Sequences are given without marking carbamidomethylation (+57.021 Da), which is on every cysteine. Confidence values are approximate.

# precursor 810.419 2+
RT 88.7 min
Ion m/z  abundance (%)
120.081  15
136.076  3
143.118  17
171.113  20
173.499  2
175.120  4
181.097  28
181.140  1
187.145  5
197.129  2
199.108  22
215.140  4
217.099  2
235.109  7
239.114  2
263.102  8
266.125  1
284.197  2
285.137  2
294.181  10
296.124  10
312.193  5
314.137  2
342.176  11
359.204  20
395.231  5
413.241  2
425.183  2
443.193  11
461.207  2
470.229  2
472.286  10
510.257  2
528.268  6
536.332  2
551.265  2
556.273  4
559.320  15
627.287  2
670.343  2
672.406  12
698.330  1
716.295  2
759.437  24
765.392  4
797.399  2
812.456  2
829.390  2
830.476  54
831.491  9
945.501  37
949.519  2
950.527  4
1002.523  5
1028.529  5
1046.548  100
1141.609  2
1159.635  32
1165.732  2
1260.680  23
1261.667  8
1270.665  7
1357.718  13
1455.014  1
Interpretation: FDPTITDASLSLPSR
Confidence: 99%
Other possibilities: none found
Mods: none
Chemical formula: C71H114N18O25
Monoisotopic mass: 1618.8203 Da
Explained intensity: 82%
From protein: Caldesmon (CALD1, Q05682)
Position in protein: 121-135
Protein's organism: Homo sapiens
Measured neutral mass: 1618.823 Da
Order taken from the database: F1-D2, P13-S14
Fragment matches:
* 120.08 = F immonium
* 171.11 = internal-PT-CO
* 175.12 = y1
* 181.10 = internal-PT-H2O
* 187.15 = internal-TI-CO
* 197.13 = internal-TI-H2O
* 199.11 = internal-PT
* 215.14 = internal-TI
* 235.11 = a2
* 263.10 = b2
* 294.18 = internal-PTI-H2O
* 296.12 = internal-DPT-H2O
* 312.19 = internal-PTI
* 314.14 = internal-DPT
* 342.18 = y3-NH3
* 359.20 = y3
* 413.24 = internal-PTIT
* 443.19 = b4-H2O
* 461.21 = b4
* 472.29 = y4
* 528.27 = internal-PTITD
* 556.27 = b5-H2O
* 559.32 = y5
* 672.41 = y6
* 759.44 = y7
* 812.46 = y8-H2O
* 830.48 = y8
* 945.50 = y9
* 1028.53 = y10-H2O
* 1046.55 = y10
* 1159.64 = y11
* 1260.68 = y12

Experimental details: Species of origin: Homo sapiens. Experimental condition: strain: HCA2-hTert; material: primary fibroblasts; genotype: wild type; treatment: heavy SILAC labeling (13C6 Arg, 13C6 Lys); time: 4 days of labeling; medium: SILAC MEM with 15% dialyzed FBS; setting: confluent quiescent culture. Note that fragmentation was by HCD.